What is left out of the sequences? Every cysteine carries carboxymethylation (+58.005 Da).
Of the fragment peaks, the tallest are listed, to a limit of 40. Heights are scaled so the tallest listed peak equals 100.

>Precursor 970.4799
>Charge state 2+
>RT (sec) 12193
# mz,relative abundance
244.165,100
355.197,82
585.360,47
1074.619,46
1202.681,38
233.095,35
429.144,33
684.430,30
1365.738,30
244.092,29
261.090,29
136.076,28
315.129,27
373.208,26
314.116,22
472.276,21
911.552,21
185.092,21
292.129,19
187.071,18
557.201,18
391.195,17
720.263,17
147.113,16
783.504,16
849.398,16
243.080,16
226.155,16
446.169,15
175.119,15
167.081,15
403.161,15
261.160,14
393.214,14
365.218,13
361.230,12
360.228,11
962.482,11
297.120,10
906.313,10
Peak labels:
mz,ion
147.113,y1
244.165,y2
373.208,y3
472.276,y4
585.360,y5
684.430,y6
783.504,y7
911.552,y8
1074.619,y9
1202.681,y10
1365.738,y11
261.090,b2
226.155,y2-H2O
355.197,y3-H2O
243.080,b2-H2O
314.116,b3-H2O
429.144,b4-H2O
557.201,b5-H2O
720.263,b6-H2O
233.095,a2
187.071,AD internal
244.092,DQ internal
292.129,QY internal
315.129,ADQ internal
391.195,YQV internal
446.169,MADQ internal
136.076,Imm-Y
Likeliest peptide: EMADQYQYQVVLVEPK
Match confidence: 99%
Not ruled out: none
Elemental formula: C87H134N20O28S | Theoretical neutral mass: 1938.9397 Da | Mass error: +2.9 ppm | Explained intensity: 82% | Bonds covered: 12 of 15 | Neutral mass: 1938.945 Da | Residues the ladder does not order: E1-M2, A3-Q5

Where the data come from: The study covers Callithrix jacchus and Mus musculus. Experimental condition: health: normal; time: adult; extract: postsynaptic density fraction. Digestion was done with trypsin. The instrument in this experiment was Q Exactive HF-X; ions were fragmented by HCD.